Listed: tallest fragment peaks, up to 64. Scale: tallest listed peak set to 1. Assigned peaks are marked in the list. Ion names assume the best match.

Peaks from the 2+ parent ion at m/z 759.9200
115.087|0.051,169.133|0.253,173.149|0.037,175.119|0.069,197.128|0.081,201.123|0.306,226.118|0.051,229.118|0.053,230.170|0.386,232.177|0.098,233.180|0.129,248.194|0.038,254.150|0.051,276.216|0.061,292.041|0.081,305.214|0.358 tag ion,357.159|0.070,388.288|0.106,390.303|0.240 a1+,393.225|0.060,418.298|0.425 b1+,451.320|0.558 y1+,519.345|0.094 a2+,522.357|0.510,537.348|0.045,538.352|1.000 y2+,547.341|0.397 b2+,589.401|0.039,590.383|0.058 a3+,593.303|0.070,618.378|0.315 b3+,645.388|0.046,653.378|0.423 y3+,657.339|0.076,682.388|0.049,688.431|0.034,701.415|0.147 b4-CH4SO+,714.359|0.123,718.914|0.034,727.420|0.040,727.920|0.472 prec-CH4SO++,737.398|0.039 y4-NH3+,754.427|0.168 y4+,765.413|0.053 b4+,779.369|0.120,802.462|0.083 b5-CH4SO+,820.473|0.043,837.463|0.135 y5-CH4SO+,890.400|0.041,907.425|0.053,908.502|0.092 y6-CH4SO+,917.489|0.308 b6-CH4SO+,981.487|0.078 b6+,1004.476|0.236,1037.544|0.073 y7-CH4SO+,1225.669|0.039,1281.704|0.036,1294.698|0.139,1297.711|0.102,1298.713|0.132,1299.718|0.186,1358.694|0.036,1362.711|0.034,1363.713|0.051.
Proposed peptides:
1. [TMTpro]-LEAM[Oxidation]TN[Deamidated]SK[TMTpro] | secure, 99%
PTMs: a TMTpro tag on the N-terminus, oxidation on M4, deamidation on N6 and a TMTpro tag on K8
Chemical formula: C52[13C]14H113N11[15N]4O22S
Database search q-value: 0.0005
Protein: Vinculin (VCL, P18206)
Position in protein: 374-381
Protein's organism: Homo sapiens
Precursor neutral mass: 1517.825 Da
Order taken from the database: none

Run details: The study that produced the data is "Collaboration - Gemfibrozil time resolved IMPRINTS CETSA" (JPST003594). The sample analysed here came from Homo sapiens. Recorded for this sample: strain: PC3; fraction: 7. For digestion, trypsin was used. Acquired on Q Exactive with HCD.